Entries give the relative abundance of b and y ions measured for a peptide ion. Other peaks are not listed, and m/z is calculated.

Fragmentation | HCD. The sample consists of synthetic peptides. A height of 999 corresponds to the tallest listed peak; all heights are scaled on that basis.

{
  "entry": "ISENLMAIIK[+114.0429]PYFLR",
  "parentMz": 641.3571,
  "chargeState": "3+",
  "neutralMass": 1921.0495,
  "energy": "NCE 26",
  "peaks": {"175.119": [20, "y1"],"201.123": [160, "b2"],"288.203": [10, "y2"],"348.197": [140, "y5^2"],"435.271": [30, "y3"],"444.209": [70, "b4"],"469.266": [210, "y6^2"],"525.808": [180, "y7^2"],"557.293": [40, "b5"],"582.350": [80, "y8^2"],"598.335": [40, "y4"],"614.342": [20, "b10^2"],"617.869": [50, "y9^2"],"683.389": [90, "y10^2"],"688.333": [30, "b6"],"695.388": [999, "y5"],"739.931": [50, "y11^2"],"759.371": [170, "b7"],"796.953": [80, "y12^2"],"861.474": [230, "y13^2"],"872.455": [170, "b8"],"904.990": [440, "y14^2"],"937.525": [270, "y6"],"985.539": [60, "b9"],"1050.609": [190, "y7"],"1163.693": [90, "y8"],"1227.677": [20, "b10"],"1234.731": [80, "y9"],"1365.771": [30, "y10"]}
}

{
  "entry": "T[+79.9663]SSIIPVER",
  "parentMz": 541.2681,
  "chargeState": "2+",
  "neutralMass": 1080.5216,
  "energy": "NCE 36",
  "peaks": {"175.119": [110, "y1"],"250.645": [80, "y4^2"],"269.053": [20, "b2"],"304.162": [20, "y2"],"307.187": [20, "y5^2"],"403.230": [30, "y3"],"500.283": [999, "y4"],"613.367": [360, "y5"],"726.451": [260, "y6"],"813.483": [50, "y7"],"900.515": [20, "y8"]}
}

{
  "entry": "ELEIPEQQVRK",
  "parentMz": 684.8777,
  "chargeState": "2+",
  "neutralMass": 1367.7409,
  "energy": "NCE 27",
  "peaks": {"243.134": [150, "b2"],"303.214": [20, "y2"],"372.177": [480, "b3"],"442.751": [240, "y7^2"],"485.261": [60, "b4"],"499.293": [110, "y8^2"],"530.341": [20, "y4"],"563.814": [60, "y9^2"],"620.356": [30, "y10^2"],"658.399": [40, "y5"],"787.442": [20, "y6"],"884.495": [999, "y7"],"997.579": [80, "y8"],"1126.621": [60, "y9"]}
}